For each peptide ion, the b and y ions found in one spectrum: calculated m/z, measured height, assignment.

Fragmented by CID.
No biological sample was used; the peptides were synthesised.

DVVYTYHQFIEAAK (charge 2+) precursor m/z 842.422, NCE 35
289.187 10 y3
314.171 14 b3
403.724 1 y7++
418.230 15 y4
472.253 5 y8++
477.234 7 b4
531.314 10 y5
553.785 7 y9++
577.269 3 b9++
578.282 9 b5
604.309 17 y10++
633.811 2 b10++
678.382 26 y6
685.841 96 y11++
698.333 9 b11++
733.851 5 b12++
735.375 69 y12++
741.345 3 b6
769.370 2 b13++
784.909 28 y13++
806.441 39 y7
878.404 21 b7
943.500 100 y8
1006.463 15 b8
1106.563 76 y9
1153.531 24 b9
1207.611 92 y10
1266.615 26 b10
1370.674 54 y11
1395.658 28 b11
1466.695 20 b12
1469.742 8 y12
1537.732 26 b13

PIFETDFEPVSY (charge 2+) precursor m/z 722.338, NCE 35
211.144 1 b2
269.113 21 y2
358.213 1 b3
368.182 1 y3
465.234 61 y4
487.255 3 b4
588.303 24 b5
594.277 19 y5
703.330 6 b6
741.345 2 y6
850.398 21 b7
856.372 4 y7
957.420 3 y8
979.441 100 b8
1076.494 1 b9
1086.463 1 y9
1175.562 56 b10
1233.531 1 y10
1262.594 16 b11
1346.615 1 y11

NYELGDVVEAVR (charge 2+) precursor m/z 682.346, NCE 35
274.187 5 y2
278.114 18 b2
345.224 10 y3
394.219 1 y7++
407.156 38 b3
474.267 30 y4
479.272 1 y9++
520.240 32 b4
573.336 31 y5
577.262 6 b5
625.325 5 y11++
672.404 21 y6
692.289 3 b6
787.431 18 y7
791.357 18 b7
844.452 100 y8
890.425 26 b8
957.536 45 y9
1019.468 9 b9
1086.579 16 y10
1090.505 7 b10
1189.573 26 b11
1249.642 1 y11

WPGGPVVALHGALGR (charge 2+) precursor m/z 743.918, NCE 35
232.140 5 y2
284.139 7 b2
341.161 8 b3
345.224 8 y3
362.217 2 y7++
397.735 6 y8++
398.182 10 b4
416.262 11 y4
447.269 9 y9++
473.283 42 y5
495.235 4 b5
536.290 2 b11++
545.330 16 y11++
573.841 15 y12++
594.303 16 b6
602.352 90 y13++
610.342 55 y6
628.351 13 b13++
650.878 100 y14++
656.862 12 b14++
693.372 34 b7
723.426 47 y7
764.409 7 b8
794.463 82 y8
877.493 10 b9
893.532 40 y9
992.600 6 y10
1014.552 25 b10
1071.573 5 b11
1089.653 45 y11
1142.611 7 b12
1146.674 22 y12
1203.696 40 y13
1255.695 4 b13
1300.748 6 y14
1312.716 7 b14

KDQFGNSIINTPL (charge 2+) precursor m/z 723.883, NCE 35
229.155 36 y2
244.129 1 b2
330.202 12 y3
372.188 2 b3
389.180 1 b7++
444.245 5 y4
502.264 1 b9++
519.256 4 b4
557.329 9 y5
559.285 2 b10++
576.278 2 b5
609.809 19 b11++
658.336 10 b12++
670.413 4 y6
690.321 6 b6
757.445 3 y7
777.353 5 b7
871.488 1 y8
890.437 31 b8
928.510 4 y9
1003.521 43 b9
1075.578 4 y10
1117.564 22 b10
1203.637 1 y11
1218.611 100 b11
1315.664 1 b12
1318.664 1 y12